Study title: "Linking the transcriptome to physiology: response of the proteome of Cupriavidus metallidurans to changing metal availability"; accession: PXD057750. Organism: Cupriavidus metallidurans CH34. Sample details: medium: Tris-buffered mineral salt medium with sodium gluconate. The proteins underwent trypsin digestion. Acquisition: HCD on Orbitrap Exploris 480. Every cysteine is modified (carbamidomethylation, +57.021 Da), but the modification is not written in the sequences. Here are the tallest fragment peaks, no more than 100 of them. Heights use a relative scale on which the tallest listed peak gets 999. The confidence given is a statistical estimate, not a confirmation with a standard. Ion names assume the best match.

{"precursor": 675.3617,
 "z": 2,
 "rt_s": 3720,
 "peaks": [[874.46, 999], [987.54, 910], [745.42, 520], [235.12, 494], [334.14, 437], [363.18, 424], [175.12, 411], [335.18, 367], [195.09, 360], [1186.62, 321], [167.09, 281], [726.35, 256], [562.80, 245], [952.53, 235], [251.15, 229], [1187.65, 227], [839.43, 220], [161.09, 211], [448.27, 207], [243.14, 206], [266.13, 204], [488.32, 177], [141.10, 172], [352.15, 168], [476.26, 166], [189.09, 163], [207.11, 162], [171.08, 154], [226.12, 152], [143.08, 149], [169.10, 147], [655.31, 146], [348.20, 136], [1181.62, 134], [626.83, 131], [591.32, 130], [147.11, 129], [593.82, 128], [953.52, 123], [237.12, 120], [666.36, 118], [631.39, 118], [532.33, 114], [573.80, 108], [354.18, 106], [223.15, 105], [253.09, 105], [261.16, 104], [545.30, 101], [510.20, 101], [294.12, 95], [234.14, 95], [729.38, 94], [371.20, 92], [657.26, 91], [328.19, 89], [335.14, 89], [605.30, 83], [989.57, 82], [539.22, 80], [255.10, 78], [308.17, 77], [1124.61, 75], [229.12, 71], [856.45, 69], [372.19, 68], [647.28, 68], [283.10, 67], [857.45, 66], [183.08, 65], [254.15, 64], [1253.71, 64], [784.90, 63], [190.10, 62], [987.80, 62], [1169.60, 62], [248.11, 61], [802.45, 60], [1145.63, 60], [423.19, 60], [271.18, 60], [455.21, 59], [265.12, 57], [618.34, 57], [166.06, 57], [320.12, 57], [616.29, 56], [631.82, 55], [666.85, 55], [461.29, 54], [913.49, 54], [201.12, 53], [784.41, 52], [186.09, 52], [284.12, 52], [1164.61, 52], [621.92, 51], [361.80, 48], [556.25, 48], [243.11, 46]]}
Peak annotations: y1 +R = 175.12, y4 +SLI = 488.32, y7 +AGE = 745.42, y8 +E = 874.46, y9 +L = 987.54, y10 +H = 1124.61, y10++ = 562.80, y11 +G = 1181.62, y11++ = 591.32, y12++ +A = 626.83, b2 +PA = 169.10, b3 +G = 226.12, b4 +H = 363.18, b5 +L = 476.26, b6 +E = 605.30, y2-NH3 = 271.18, y8-H2O = 856.45, y8-NH3 = 857.45, y11-NH3 = 1164.61, a2 = 141.10, a4 = 335.18, a5 = 448.27, precursor-H2O++ = 666.36, precursor-NH3++ = 666.85, internal-AGH = 266.13, internal-GHL = 308.17
Candidate: PAGHLEAGESLIR
Conf.: 99%
Alternatives: n/a
Mods: none; Precursor error: -0.8 ppm; Cleavages seen: 8 of 12; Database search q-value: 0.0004; Protein's organism: Cupriavidus metallidurans; Neutral mass: 1348.709 Da; Cleavage: one end was not made by the enzyme; Order not shown by the fragments: A7-E9, S10-I12